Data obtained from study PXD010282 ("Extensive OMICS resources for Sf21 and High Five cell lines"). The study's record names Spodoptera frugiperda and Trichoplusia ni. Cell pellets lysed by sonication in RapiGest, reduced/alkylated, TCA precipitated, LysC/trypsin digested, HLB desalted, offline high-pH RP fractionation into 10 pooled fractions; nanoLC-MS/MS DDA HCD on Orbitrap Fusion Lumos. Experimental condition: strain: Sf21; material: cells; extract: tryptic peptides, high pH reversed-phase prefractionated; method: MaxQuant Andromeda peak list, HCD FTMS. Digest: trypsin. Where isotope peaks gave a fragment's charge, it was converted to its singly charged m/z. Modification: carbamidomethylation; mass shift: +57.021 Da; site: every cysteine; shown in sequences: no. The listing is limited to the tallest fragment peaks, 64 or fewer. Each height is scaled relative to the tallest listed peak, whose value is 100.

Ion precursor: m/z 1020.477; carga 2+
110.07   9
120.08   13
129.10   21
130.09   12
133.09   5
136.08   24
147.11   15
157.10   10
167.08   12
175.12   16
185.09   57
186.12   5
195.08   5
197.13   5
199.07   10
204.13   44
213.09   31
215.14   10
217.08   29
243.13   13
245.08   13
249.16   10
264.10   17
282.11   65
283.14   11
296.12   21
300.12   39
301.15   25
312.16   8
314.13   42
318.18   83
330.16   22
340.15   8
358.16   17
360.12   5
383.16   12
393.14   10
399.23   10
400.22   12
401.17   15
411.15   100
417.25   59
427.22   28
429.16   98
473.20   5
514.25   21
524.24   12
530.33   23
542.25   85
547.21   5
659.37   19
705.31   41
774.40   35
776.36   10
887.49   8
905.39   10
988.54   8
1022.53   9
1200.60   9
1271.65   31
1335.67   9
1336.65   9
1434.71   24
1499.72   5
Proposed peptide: DPSELYAEM[Oxidation]TIDEIVNGK
Probability: 0.99
PTMs: oxidation on M9; Formula: C87H138N20O34S; Monoisotopic mass: 2038.9405 Da; Intensity explained: 86%; Bonds covered: 15 of 17; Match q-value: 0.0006; Stretches of unproven order: D1-P2, A7-E8
Peak annotations: 129.10 [y1-H2O], 130.09 [y1-NH3], 136.08 [immonium Y], 147.11 [y1], 185.09 [a2], 186.12 [y2-H2O], 195.08 [b2-H2O], 197.13 [TI-H2O internal], 199.07 [SE-H2O internal], 204.13 [y2], 213.09 [b2], 215.14 [TI internal], 217.08 [SE internal], 243.13 [EL internal], 245.08 [DE internal], 282.11 [b3-H2O], 296.12 [PSE-H2O internal], 300.12 [b3], 301.15 [y3-NH3], 312.16 [SEL-H2O internal], 314.13 [PSE internal], 318.18 [y3], 330.16 [SEL internal], 340.15 [IDE-H2O internal], 358.16 [IDE internal], 400.22 [y4-NH3], 401.17 [a4], 411.15 [b4-H2O], 417.25 [y4], 427.22 [PSEL internal], 429.16 [b4], 514.25 [a5], 524.24 [b5-H2O], 530.33 [y5], 542.25 [b5], 659.37 [y6], 705.31 [b6], 774.40 [y7], 887.49 [y8], 905.39 [b8], 988.54 [y9], 1271.65 [y12-CH4SO], 1434.71 [y13-CH4SO]